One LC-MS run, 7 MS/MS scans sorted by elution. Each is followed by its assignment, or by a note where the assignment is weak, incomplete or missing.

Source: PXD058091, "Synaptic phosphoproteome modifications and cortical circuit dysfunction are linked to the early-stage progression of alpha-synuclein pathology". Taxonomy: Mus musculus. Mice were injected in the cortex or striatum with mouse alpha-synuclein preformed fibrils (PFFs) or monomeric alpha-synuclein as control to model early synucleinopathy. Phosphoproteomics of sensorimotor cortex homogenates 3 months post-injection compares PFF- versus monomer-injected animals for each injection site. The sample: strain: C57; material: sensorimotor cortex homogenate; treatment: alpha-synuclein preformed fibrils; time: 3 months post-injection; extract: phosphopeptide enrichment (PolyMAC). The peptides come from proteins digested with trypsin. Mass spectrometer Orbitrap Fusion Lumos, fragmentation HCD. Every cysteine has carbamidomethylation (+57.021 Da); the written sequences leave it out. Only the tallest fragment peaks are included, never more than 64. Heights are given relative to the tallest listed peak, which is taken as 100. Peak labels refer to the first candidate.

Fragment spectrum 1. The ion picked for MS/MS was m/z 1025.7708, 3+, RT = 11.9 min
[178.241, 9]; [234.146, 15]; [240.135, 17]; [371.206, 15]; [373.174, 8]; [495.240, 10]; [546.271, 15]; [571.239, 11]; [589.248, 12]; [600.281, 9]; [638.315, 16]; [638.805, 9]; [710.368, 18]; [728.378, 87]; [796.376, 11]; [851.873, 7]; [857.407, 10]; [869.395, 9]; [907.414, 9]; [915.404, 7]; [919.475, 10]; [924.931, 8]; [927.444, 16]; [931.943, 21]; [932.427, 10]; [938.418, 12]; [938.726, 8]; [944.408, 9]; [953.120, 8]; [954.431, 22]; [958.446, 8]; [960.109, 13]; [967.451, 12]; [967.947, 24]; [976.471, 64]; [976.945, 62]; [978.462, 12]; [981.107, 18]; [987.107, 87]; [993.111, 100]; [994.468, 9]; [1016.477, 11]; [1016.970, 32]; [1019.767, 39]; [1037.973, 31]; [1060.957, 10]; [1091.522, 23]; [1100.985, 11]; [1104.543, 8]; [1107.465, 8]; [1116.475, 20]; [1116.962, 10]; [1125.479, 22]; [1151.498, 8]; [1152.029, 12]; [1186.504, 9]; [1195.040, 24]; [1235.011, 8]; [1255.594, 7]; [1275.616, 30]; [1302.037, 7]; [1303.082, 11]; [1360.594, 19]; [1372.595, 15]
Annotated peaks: {"234.146": "y2", "240.135": "b2-H2O", "371.206": "y3", "373.174": "b3", "495.240": "internal PPYH", "546.271": "y9^2", "571.239": "b5-H2O", "589.248": "b5", "638.315": "y11^2", "710.368": "y6-H2O", "728.378": "y6", "796.376": "y14^2", "857.407": "y7", "931.943": "y16^2", "976.471": "y8-H2O", "993.111": "prec-H3PO4^3", "994.468": "y8", "1019.767": "prec-H2O^3", "1037.973": "y18^2", "1060.957": "b20-H3PO4^2", "1091.522": "y9", "1100.985": "y20-H3PO4^2", "1125.479": "b21-H3PO4^2", "1195.040": "y22-H3PO4^2", "1235.011": "y22-H2O^2", "1275.616": "y11", "1303.082": "y24-H3PO4^2", "1360.594": "y25-H3PO4^2", "1372.595": "b25-H3PO4^2"}
Proposed peptide: EKDTDSTGS[Phospho]PDRDGMQPSPHEPPYHSK, probability 75%; alternatively EKDTDS[Phospho]TGSPDRDGMQPSPHEPPYHSK, probability 15%; alternatively EKDTDST[Phospho]GSPDRDGMQPSPHEPPYHSK, probability 5%
Localization is not certain.
Protein match: SH3-containing GRB2-like protein 3-interacting protein 1 (Sgip1, Q8VD37)
Location: 19-45
Protein's organism: Mus musculus

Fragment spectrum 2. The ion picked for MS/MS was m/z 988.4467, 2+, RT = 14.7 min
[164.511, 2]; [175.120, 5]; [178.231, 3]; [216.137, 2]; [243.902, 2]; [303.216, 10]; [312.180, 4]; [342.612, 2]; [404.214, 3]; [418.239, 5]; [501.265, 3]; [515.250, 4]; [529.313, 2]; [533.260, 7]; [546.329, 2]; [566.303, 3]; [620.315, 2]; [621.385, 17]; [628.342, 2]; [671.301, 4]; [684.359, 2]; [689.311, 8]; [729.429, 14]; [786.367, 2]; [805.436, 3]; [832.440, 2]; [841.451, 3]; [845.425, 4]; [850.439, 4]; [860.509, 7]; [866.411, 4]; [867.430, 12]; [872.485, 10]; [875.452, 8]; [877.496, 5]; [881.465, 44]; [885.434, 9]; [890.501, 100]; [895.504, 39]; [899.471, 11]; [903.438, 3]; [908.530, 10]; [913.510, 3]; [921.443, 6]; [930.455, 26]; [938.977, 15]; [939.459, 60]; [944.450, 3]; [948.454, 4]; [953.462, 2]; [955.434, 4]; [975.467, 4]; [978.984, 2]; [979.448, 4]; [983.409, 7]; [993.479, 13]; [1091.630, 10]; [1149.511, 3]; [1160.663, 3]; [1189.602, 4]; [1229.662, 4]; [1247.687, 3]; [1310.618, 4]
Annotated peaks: {"303.216": "y2", "404.214": "b4", "418.239": "y3", "515.250": "b5-H2O", "533.260": "b5", "689.311": "b7-H3PO4", "729.429": "y6", "786.367": "b8-H3PO4", "845.425": "y15-H3PO4^2", "866.411": "b16-H3PO4^2", "885.434": "b9-H3PO4", "895.504": "y8-H3PO4", "939.459": "prec-H3PO4^2", "975.467": "y8-H2O", "979.448": "prec-H2O^2", "983.409": "b9", "993.479": "y8", "1091.630": "y10-H3PO4", "1189.602": "y10"}
Proposed peptide: TSSKESS[Phospho]PVPS[Phospho]PTLDRK, probability 65%; alternatively TSSKES[Phospho]SPVPS[Phospho]PTLDRK, probability 30%
Localization is not certain.
Protein match: Spectrin beta chain, non-erythrocytic 1 (Sptbn1, Q62261)
Location: 2158-2174
Protein's organism: Mus musculus

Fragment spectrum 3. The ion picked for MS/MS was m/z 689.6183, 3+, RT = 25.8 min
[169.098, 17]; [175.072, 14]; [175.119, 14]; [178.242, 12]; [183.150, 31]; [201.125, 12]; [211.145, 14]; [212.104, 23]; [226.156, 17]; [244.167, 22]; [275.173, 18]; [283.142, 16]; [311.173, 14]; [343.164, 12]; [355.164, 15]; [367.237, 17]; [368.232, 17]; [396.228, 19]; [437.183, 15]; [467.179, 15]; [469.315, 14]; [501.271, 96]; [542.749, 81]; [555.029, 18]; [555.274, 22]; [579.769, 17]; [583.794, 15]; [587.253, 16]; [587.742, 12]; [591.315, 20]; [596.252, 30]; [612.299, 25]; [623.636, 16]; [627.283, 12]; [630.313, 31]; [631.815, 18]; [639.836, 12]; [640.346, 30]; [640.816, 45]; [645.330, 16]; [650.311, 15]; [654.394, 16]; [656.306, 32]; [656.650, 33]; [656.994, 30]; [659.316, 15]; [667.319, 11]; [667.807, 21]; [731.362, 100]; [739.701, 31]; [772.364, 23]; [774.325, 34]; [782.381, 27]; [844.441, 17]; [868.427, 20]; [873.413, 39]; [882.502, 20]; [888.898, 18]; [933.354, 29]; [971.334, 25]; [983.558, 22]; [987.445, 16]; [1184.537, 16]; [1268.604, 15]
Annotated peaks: {"175.072": "b2", "275.173": "y2", "343.164": "b4", "355.164": "internal PEQ", "501.271": "y4", "612.299": "y5-H2O", "630.313": "y5", "731.362": "y6", "844.441": "y7"}
Proposed peptide: SSPAYCTS[Phospho]SSDITEPEQK, probability 30%; alternatively SSPAYCTSS[Phospho]SDITEPEQK, probability 25%; alternatively SSPAYCTSSS[Phospho]DITEPEQK, probability 15%; alternatively SSPAYCT[Phospho]SSSDITEPEQK, probability 10%
Localization is not certain.
Protein match: Ras/Rap GTPase-activating protein SynGAP (Syngap1, F6SEU4)
Location: 816-833
Protein's organism: Mus musculus

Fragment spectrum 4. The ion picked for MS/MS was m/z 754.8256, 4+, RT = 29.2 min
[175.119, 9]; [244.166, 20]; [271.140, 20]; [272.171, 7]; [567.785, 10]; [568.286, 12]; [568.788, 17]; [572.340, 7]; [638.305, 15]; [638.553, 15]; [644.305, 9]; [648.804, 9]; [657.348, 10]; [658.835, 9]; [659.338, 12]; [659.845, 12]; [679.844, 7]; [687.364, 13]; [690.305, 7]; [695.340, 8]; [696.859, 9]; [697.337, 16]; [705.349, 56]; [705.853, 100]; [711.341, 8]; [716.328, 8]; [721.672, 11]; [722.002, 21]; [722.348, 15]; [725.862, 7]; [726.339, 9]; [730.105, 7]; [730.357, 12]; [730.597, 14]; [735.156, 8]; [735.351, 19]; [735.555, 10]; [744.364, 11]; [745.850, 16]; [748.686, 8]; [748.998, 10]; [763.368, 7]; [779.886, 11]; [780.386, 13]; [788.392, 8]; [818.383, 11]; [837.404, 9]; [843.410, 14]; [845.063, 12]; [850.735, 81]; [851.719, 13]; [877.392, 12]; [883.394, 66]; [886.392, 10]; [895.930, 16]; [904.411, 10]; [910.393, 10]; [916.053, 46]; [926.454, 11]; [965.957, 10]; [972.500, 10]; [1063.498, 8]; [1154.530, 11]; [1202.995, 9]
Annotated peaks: {"244.166": "y2", "271.140": "b3", "572.340": "y5", "679.844": "y12^2", "687.364": "y6", "695.340": "b7", "744.364": "y13^2", "779.886": "y14^2", "780.386": "y14^2 13C", "916.053": "y24^3", "972.500": "y9"}
Proposed peptide: AAQPPTETAES[Phospho]S[Phospho]QAEEEKDAVDEAKPK, probability 45%; alternatively AAQPPTET[Phospho]AES[Phospho]SQAEEEKDAVDEAKPK, probability 20%; alternatively AAQPPTET[Phospho]AESS[Phospho]QAEEEKDAVDEAKPK, probability 15%; alternatively AAQPPT[Phospho]ETAES[Phospho]SQAEEEKDAVDEAKPK, probability 5%
Localization is not certain.
Protein match: Neuromodulin (Gap43, P06837)
Location: 182-208
Protein's organism: Mus musculus

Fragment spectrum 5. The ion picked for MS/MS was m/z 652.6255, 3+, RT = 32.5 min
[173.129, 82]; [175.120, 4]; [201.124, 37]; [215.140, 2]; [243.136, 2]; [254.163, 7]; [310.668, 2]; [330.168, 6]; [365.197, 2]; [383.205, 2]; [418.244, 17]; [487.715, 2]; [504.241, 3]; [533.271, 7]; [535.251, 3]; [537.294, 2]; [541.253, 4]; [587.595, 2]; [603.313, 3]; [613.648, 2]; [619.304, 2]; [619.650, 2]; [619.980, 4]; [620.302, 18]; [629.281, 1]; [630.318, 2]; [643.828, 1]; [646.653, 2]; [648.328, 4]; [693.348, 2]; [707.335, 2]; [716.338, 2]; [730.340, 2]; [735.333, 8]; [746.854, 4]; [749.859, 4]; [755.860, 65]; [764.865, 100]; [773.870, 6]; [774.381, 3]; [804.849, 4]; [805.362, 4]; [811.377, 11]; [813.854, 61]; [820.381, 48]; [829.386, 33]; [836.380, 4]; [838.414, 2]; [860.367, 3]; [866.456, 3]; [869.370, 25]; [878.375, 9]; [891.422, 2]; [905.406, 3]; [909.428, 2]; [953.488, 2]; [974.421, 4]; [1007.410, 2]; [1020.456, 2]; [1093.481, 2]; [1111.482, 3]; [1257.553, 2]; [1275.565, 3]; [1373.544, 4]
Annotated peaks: {"173.129": "a2", "175.120": "y1", "201.124": "b2", "215.140": "internal LE-CO", "243.136": "internal LE", "254.163": "internal PR", "330.168": "b3", "365.197": "internal EPR-H2O", "383.205": "internal EPR", "418.244": "y4", "533.271": "y5", "537.294": "internal PRPW", "620.302": "y6", "716.338": "y13-H3PO4^2", "735.333": "y7", "764.865": "y14-H3PO4^2", "804.849": "y14-H2O^2", "813.854": "y14^2", "829.386": "y15-H3PO4^2", "836.380": "y8", "866.456": "b7", "869.370": "y15-H2O^2", "878.375": "y15^2", "905.406": "y9-H3PO4", "953.488": "b8", "1275.565": "y12-H3PO4", "1373.544": "y12"}
Proposed peptide: SLEPRPWSS[Phospho]TDSDGSVR, probability 90%; alternatively SLEPRPWS[Phospho]STDSDGSVR, probability 5%
Localization is not certain.
Theoretical neutral mass: 1954.8422 Da
Intensity explained: 68%
Protein match: R3H domain-containing protein 2 (R3hdm2, Q80TM6)
Location: 354-370
Protein's organism: Mus musculus

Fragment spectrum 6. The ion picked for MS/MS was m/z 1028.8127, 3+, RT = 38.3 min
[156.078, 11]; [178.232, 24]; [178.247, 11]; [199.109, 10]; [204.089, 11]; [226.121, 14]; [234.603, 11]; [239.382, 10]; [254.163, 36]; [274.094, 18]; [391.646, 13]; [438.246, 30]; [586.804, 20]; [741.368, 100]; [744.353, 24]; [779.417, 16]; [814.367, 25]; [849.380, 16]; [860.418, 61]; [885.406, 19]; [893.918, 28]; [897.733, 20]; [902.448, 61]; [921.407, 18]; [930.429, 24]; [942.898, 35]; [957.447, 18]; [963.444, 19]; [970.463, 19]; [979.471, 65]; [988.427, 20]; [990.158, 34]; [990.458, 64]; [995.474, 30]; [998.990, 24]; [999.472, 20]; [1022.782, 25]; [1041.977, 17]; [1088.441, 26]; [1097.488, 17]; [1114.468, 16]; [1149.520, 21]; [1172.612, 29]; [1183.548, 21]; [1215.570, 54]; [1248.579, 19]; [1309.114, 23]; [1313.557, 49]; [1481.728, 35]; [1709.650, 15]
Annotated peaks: {"156.078": "y1", "254.163": "b2", "438.246": "b4-H3PO4", "586.804": "y11^2", "741.368": "y14^2", "860.418": "y8", "902.448": "y17^2", "999.472": "b9", "1183.548": "b11-H3PO4", "1481.728": "y14"}
Proposed peptide: RPTT[Phospho]PAPTPTT[Phospho]PPQPPDPSKPPPGPMQH, probability 25%; alternatively RPTT[Phospho]PAPT[Phospho]PTTPPQPPDPSKPPPGPMQH, probability 20%; alternatively RPTTPAPT[Phospho]PTT[Phospho]PPQPPDPSKPPPGPMQH, probability 15%; alternatively RPTT[Phospho]PAPTPT[Phospho]TPPQPPDPSKPPPGPMQH, probability 5%
Localization is not certain.

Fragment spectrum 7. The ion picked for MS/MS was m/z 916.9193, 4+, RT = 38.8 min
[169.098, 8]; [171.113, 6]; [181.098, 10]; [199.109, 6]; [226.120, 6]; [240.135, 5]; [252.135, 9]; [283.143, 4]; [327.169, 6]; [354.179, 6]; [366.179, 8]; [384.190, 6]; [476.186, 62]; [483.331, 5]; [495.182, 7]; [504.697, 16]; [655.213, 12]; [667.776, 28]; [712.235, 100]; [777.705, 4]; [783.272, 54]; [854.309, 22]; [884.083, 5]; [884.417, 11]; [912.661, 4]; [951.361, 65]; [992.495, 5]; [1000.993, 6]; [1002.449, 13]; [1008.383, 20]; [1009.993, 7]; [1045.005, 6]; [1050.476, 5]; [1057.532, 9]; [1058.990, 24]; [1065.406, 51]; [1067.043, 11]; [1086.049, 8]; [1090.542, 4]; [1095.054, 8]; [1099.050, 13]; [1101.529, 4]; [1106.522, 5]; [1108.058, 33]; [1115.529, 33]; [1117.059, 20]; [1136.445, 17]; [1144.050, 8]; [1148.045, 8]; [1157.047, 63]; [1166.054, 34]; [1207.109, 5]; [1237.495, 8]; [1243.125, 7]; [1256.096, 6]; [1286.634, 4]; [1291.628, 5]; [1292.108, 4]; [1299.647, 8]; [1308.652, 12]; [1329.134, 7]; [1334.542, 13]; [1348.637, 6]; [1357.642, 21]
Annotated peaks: {"169.098": "internal PA", "171.113": "internal LG", "181.098": "internal TP-H2O", "199.109": "internal TP", "226.120": "internal GPA", "240.135": "internal PAA", "283.143": "internal AGGP", "327.169": "internal PTAG", "384.190": "internal PTAGG", "476.186": "y8^2", "483.331": "b4", "495.182": "y3", "504.697": "y9^2", "655.213": "y4", "667.776": "y13^2", "712.235": "y5", "777.705": "b22^3", "783.272": "y6", "854.309": "y7", "912.661": "prec-NH3^4", "951.361": "y8", "1002.449": "b19^2", "1008.383": "y9", "1009.993": "b20-H3PO4^2", "1050.476": "b20-NH3^2", "1058.990": "b20^2", "1065.406": "y10", "1106.522": "b21-H2O^2", "1115.529": "b21^2", "1117.059": "b22-H3PO4^2", "1136.445": "y11", "1157.047": "b22-H2O^2", "1166.054": "b22^2", "1237.495": "y12", "1256.096": "b24-H2O^2", "1291.628": "b25-H2O^2", "1292.108": "b25-NH3^2", "1308.652": "b27-H3PO4^2", "1329.134": "b26^2", "1334.542": "y13", "1348.637": "b27-H2O^2", "1357.642": "b27^2"}
Proposed peptide: KLQLGTS[Phospho]QEGQGQTGSHGELLTPTAGGPAAGCCCR, probability 45%; alternatively KLQLGT[Phospho]SQEGQGQTGSHGELLTPTAGGPAAGCCCR, probability 20%; alternatively KLQLGTSQEGQGQTGS[Phospho]HGELLTPTAGGPAAGCCCR, probability 15%; alternatively KLQLGTSQEGQGQT[Phospho]GSHGELLTPTAGGPAAGCCCR, probability 10%
Localization is not certain.
Protein match: Calcium/calmodulin-dependent protein kinase type 1 (Camk1, Q91YS8)
Location: 318-352
Protein's organism: Mus musculus